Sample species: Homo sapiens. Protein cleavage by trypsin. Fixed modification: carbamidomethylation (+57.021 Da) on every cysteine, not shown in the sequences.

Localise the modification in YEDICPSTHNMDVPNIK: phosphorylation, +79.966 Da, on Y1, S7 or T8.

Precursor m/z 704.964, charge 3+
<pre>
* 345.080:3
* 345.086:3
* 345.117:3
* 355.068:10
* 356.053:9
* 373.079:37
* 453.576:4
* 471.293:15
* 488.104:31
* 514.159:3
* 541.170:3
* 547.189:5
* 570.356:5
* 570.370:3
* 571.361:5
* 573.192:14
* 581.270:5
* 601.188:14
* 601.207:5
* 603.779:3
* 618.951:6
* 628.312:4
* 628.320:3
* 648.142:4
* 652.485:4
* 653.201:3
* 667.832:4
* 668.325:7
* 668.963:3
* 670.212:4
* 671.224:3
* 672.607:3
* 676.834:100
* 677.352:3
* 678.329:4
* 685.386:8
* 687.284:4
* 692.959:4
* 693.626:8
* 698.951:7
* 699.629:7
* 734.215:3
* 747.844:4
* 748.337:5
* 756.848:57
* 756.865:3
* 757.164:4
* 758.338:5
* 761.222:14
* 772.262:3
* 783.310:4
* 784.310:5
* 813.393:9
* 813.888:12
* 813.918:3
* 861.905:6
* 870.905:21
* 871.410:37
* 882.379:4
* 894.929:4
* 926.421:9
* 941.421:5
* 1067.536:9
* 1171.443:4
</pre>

Y[Phospho]EDICPSTHNMDVPNIK, with Y1 as the site. b2 at 373.079, y12 2+ at 676.834 and y13 2+ at 756.848 can be explained by Y1 but not by S7. b2 at 373.079, y12 2+ at 676.834 and y13 2+ at 756.848 will fit Y1 but will not fit T8.

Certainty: secure, 99%
Annotated peaks:
345.086,a2
355.068,b2-H2O
373.079,b2
471.293,y4
488.104,b3
570.356,y5
573.192,a4
601.188,b4
628.312,y11 2+
667.832,y12-H2O 2+
668.325,y12-NH3 2+
676.834,y12 2+
685.386,y6
698.951,p-H2O 3+
747.844,y13-H2O 2+
748.337,y13-NH3 2+
756.848,y13 2+
761.222,b5
772.262,b12 2+
813.393,y14 2+
813.888,y14 2+ 13C
861.905,y15-H2O 2+
870.905,y15 2+
871.410,y15 2+ 13C
926.421,y16-H2O 2+
1067.536,y9